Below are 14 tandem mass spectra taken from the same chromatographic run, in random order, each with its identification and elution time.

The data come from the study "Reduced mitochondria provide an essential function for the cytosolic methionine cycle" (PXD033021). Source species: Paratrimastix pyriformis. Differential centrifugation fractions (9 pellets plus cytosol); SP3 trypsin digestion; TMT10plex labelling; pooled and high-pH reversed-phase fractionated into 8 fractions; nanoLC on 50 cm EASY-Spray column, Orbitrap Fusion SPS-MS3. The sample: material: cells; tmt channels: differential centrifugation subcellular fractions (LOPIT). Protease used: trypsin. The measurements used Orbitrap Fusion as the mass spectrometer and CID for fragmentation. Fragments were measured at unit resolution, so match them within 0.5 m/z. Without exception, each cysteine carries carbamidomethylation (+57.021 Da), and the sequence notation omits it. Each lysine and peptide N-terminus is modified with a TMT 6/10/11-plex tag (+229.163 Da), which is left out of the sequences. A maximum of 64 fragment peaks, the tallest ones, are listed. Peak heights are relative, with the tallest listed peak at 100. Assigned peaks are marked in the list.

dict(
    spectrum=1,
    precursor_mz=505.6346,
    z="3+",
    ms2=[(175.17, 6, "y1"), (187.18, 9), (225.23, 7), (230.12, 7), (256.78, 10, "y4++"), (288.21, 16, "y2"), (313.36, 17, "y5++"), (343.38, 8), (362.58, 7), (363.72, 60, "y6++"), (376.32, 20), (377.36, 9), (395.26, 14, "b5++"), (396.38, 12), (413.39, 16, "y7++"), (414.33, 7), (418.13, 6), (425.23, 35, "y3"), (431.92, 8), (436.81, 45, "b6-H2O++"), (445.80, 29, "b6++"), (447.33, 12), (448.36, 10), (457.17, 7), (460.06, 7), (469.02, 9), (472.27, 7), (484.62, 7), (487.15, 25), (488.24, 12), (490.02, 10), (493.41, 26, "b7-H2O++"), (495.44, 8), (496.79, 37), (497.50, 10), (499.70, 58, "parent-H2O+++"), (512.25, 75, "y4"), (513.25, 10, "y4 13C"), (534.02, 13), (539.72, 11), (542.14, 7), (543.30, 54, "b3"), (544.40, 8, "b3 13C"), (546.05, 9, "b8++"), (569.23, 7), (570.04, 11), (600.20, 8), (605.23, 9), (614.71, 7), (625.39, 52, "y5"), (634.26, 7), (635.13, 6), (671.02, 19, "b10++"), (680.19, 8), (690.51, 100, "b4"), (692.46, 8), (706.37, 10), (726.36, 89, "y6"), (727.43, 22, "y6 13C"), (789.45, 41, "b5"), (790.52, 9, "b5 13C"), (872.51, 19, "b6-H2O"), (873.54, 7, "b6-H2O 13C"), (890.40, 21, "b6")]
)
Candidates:
  LAEFVTISHIR, probability 99%
RT (min): 104.7

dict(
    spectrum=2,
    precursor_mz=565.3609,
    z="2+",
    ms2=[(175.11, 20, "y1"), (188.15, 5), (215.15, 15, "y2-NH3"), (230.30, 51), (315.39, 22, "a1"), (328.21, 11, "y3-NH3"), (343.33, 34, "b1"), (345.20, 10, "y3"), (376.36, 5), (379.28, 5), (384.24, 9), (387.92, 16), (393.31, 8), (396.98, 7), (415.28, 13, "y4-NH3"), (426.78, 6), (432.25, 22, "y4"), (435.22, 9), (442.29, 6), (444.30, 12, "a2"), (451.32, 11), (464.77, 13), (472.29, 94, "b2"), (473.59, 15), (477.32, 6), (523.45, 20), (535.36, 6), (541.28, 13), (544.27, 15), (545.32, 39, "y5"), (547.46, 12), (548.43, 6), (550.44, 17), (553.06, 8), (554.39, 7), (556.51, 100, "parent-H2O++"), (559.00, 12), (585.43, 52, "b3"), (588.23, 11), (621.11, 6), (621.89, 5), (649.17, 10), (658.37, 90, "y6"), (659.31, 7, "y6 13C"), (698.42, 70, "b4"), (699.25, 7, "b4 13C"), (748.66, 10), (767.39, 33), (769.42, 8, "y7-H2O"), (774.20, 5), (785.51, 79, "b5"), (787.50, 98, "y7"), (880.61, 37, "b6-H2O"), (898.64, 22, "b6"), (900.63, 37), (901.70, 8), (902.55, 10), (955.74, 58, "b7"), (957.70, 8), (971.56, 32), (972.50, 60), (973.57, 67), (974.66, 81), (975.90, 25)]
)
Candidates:
  LEILSLGR, probability 99%
RT (min): 118.6

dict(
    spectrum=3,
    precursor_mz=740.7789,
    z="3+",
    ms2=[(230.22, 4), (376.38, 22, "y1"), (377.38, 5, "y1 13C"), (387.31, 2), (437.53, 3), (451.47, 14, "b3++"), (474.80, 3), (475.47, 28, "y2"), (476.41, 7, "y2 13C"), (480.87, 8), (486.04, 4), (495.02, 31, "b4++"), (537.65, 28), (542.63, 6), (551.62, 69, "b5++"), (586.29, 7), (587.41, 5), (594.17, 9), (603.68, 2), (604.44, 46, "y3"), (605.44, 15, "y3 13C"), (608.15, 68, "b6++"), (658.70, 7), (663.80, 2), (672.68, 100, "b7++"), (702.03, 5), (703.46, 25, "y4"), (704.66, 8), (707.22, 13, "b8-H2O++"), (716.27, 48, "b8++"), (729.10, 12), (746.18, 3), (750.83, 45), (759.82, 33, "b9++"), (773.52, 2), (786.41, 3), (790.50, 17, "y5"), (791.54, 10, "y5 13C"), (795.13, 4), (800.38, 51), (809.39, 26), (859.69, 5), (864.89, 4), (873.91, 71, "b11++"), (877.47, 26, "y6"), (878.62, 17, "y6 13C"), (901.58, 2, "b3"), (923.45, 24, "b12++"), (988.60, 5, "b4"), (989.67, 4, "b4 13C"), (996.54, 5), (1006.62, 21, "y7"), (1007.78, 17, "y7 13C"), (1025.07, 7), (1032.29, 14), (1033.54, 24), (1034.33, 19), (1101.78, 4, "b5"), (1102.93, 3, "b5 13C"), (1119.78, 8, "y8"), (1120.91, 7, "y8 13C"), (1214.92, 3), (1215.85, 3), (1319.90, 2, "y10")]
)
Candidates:
  KWQSLIESSVEVK, probability 99%
RT (min): 115.1

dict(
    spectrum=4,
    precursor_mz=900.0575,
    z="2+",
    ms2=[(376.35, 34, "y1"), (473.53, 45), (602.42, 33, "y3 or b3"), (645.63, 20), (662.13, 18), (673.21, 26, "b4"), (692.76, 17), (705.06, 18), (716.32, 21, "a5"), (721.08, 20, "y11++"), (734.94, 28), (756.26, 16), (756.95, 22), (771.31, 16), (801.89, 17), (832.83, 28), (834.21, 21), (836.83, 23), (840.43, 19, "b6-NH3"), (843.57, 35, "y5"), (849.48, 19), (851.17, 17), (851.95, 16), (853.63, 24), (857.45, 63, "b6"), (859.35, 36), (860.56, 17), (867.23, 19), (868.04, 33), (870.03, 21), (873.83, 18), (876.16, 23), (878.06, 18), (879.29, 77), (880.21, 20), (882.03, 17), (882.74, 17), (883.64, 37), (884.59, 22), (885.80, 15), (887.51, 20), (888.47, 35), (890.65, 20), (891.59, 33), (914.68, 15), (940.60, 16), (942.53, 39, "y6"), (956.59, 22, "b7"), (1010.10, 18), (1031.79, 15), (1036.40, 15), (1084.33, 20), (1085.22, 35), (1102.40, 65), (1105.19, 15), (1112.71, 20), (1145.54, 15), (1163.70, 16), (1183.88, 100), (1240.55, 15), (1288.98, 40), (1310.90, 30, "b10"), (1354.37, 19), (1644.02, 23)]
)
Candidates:
  EENAALVQILLK, probability 99%
RT (min): 138.9

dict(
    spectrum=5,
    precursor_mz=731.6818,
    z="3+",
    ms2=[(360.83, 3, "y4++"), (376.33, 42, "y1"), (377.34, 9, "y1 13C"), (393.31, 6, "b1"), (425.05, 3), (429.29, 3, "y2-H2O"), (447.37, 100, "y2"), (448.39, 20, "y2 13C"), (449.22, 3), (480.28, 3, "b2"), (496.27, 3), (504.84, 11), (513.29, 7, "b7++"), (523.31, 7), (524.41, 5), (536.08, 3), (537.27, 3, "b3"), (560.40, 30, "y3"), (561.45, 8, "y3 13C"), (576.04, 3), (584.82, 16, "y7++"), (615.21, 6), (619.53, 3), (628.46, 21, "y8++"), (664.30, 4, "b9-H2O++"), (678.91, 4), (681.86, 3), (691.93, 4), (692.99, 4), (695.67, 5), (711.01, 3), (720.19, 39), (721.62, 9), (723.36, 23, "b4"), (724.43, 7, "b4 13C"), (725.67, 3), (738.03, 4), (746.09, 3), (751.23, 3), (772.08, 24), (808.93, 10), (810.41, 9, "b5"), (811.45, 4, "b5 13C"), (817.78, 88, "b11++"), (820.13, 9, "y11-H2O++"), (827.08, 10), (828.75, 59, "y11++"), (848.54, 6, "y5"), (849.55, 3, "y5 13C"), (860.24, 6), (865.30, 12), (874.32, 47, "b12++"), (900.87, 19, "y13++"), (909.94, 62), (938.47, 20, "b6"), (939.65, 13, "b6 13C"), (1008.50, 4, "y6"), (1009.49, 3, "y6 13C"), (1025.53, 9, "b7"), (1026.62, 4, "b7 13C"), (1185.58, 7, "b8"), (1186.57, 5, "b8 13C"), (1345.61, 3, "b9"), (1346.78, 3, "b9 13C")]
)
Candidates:
  YSGWSQSCCQCIAK, probability 99%
RT (min): 85.6

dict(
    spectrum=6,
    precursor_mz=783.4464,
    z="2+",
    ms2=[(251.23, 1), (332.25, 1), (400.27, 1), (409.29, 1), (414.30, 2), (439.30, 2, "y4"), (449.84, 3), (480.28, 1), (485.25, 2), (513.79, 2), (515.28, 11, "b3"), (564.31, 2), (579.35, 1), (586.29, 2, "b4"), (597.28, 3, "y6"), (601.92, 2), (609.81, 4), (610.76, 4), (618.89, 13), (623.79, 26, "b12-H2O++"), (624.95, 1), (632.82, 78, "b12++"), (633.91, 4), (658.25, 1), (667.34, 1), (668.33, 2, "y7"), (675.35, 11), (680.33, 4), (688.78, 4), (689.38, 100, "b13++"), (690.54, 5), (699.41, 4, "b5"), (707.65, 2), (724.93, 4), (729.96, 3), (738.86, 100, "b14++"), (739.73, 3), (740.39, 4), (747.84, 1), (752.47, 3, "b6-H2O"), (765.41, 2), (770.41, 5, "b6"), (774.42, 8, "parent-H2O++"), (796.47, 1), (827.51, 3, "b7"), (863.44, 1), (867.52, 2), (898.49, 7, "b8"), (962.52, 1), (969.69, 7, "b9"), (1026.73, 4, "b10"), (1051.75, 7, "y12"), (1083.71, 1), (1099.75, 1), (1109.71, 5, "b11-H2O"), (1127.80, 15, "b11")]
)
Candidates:
  AVDALAGAAGTHIVA, probability 99%
RT (min): 104.0

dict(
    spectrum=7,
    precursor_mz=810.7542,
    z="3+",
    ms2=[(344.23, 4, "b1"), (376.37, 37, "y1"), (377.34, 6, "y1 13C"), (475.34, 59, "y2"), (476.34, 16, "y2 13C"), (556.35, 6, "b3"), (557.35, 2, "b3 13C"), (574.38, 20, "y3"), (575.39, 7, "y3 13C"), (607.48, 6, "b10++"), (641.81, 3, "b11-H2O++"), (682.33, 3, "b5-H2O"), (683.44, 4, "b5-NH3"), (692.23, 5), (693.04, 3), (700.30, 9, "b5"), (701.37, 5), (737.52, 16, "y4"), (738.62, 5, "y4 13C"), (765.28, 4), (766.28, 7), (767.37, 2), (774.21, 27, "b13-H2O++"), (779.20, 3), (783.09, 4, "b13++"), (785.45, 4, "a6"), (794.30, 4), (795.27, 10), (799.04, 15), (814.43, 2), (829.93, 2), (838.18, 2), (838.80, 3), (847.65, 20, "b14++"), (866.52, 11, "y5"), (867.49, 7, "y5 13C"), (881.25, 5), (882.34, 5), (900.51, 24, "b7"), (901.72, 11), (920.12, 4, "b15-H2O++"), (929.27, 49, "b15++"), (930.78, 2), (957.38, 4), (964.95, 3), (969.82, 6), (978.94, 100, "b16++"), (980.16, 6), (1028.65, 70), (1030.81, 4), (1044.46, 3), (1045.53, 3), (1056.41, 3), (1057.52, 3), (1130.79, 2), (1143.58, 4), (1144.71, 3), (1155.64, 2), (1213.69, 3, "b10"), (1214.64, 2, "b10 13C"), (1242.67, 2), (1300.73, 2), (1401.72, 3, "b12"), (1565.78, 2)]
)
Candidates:
  NPDGSISPDTSTYEYVVK, probability 99%
RT (min): 106.9

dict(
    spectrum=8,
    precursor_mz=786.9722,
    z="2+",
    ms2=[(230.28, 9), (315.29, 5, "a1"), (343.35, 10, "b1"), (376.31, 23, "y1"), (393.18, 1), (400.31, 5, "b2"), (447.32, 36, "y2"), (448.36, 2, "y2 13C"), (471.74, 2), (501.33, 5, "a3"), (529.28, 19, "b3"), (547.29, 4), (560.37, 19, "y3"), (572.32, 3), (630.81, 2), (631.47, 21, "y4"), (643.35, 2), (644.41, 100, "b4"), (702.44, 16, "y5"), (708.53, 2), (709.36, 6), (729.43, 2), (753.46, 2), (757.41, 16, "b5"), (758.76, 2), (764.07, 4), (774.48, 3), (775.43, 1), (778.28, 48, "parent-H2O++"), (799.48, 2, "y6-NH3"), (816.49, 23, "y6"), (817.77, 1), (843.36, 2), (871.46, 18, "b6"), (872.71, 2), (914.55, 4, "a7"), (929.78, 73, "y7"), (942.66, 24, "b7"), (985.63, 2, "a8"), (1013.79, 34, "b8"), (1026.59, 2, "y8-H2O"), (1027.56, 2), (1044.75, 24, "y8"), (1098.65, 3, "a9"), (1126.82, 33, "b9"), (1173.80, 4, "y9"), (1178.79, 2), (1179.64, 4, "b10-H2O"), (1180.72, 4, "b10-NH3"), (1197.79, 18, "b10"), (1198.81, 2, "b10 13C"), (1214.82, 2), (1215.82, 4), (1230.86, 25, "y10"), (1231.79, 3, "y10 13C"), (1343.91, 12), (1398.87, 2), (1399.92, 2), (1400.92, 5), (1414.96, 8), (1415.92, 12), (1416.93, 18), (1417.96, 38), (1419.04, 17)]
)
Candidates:
  LGEDINAAIAK, probability 99%
RT (min): 105.2

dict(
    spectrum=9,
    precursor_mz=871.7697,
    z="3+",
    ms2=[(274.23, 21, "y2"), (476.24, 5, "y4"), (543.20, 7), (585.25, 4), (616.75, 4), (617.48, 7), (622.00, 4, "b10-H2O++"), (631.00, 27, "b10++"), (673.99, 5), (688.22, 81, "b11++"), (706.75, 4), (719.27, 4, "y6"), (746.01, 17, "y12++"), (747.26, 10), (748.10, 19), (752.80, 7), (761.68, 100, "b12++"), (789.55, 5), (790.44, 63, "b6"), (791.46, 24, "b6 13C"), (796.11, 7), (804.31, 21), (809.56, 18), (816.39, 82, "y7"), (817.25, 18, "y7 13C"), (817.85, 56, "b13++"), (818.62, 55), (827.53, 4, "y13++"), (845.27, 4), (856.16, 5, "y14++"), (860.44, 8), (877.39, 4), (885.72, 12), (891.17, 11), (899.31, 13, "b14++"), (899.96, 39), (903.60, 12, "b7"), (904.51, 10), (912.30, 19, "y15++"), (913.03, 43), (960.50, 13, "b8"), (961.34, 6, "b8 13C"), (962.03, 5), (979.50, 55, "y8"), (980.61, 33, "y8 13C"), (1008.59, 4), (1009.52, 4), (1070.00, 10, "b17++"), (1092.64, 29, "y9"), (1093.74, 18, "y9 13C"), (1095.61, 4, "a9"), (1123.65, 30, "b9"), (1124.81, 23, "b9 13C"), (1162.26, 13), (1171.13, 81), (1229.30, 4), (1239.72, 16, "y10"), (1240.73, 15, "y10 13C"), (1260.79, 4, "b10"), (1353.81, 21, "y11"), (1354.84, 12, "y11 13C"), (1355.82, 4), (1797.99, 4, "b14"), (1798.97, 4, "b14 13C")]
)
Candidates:
  LGFAGDLGYHNFLYPNESDVR, probability 99%
RT (min): 127.9

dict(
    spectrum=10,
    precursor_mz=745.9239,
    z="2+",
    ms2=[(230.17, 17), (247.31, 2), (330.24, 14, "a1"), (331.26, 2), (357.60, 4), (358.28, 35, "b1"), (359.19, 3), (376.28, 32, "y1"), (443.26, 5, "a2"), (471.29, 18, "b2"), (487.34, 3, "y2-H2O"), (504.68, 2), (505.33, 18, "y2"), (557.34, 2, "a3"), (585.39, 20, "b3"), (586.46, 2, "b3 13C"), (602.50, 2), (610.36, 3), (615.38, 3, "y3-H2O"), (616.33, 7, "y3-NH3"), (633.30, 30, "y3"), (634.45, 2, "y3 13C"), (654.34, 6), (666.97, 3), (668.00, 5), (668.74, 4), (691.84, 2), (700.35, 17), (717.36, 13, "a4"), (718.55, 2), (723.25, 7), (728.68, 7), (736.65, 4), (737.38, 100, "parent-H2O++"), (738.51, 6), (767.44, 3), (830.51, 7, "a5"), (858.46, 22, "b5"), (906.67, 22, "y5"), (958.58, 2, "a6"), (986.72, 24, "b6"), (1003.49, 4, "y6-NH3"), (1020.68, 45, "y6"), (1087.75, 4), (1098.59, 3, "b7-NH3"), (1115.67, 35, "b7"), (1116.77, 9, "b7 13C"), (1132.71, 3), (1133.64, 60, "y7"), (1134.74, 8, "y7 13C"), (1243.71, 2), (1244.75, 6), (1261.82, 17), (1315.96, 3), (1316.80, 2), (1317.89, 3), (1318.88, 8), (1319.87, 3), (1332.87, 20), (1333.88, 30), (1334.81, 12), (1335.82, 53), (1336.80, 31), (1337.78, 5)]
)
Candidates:
  QLNCIQEK, probability 99%
RT (min): 68.5

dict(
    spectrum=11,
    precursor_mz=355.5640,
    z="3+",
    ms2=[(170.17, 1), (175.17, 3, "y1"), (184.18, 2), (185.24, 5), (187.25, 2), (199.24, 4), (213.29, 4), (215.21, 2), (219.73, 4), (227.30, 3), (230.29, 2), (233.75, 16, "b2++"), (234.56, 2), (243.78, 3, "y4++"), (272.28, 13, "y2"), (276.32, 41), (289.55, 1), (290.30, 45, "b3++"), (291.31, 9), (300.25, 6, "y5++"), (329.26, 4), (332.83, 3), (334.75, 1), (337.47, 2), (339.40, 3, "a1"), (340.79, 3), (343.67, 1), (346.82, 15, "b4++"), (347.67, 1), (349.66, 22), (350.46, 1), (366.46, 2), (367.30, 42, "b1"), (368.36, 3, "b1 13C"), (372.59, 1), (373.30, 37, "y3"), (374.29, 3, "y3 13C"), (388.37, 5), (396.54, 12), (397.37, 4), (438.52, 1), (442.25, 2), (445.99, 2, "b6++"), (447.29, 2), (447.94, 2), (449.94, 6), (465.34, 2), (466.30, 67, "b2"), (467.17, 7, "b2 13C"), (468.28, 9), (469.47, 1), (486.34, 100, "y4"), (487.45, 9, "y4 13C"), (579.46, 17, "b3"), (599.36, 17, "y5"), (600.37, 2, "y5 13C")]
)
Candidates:
  HVLLTPR, probability 99%
RT (min): 51.0

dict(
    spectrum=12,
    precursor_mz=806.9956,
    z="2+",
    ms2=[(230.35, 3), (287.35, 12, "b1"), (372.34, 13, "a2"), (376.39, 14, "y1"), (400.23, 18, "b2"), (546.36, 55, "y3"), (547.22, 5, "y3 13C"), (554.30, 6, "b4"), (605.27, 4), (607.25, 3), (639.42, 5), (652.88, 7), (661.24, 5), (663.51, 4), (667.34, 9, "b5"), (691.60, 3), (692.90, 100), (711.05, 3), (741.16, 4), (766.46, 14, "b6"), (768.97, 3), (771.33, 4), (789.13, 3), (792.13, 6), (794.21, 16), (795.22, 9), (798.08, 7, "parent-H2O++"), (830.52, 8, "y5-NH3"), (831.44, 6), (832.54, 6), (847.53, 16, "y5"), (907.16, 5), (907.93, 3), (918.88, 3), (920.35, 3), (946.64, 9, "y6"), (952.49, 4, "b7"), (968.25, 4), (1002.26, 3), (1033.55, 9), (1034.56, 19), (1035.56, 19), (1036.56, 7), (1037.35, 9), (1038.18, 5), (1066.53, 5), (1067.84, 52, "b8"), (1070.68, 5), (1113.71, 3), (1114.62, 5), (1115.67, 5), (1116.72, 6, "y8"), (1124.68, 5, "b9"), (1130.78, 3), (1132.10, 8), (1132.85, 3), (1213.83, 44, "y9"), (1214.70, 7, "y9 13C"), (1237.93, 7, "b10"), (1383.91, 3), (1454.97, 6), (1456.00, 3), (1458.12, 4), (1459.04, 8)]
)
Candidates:
  GLPGLVWDGIK, probability 99%
RT (min): 135.1

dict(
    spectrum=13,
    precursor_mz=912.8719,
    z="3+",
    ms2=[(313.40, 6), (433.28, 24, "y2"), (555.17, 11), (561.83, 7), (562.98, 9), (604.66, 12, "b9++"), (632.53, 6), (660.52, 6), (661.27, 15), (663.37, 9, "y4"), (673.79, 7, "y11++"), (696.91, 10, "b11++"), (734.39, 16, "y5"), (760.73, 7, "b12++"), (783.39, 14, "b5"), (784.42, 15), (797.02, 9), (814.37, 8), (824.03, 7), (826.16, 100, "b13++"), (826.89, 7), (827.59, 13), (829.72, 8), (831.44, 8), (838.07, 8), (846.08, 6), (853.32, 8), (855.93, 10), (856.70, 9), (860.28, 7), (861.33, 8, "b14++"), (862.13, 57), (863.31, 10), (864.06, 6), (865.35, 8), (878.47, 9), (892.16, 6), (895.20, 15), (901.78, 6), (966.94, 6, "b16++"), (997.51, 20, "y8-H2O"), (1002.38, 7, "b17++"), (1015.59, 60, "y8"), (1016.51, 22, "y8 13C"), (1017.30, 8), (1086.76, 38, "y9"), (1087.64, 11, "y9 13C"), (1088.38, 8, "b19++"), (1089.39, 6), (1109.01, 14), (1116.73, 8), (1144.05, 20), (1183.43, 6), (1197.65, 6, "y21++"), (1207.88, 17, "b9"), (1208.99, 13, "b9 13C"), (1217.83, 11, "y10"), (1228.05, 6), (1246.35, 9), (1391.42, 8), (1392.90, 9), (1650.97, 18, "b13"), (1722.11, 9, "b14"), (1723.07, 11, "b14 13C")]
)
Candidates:
  LVELVPDLVLAQMAPIAATEGK, probability 99%
RT (min): 186.4

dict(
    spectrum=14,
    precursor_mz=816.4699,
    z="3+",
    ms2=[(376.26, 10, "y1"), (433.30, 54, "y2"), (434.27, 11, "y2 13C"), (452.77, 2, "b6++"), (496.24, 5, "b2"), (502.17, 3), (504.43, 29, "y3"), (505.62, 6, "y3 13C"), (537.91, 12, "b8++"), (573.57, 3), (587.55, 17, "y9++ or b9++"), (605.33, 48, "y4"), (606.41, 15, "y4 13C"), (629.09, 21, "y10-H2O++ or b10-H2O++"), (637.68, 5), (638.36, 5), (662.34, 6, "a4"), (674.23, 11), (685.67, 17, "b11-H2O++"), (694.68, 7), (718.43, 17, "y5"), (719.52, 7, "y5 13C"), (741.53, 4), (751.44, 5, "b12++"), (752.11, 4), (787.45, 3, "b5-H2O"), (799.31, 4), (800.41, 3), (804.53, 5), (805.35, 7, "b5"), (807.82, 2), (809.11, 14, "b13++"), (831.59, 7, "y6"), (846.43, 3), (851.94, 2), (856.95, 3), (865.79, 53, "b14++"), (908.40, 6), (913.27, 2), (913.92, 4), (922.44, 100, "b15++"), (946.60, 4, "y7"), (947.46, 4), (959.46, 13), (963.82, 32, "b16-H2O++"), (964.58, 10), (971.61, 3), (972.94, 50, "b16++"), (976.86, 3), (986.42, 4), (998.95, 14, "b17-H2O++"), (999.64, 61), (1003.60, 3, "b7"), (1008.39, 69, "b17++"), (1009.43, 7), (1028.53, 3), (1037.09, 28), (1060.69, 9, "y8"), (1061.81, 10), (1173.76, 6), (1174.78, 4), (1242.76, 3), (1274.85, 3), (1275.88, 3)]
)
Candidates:
  EHPPDVVAVTLNDLLTAGK, probability 99%
RT (min): 145.1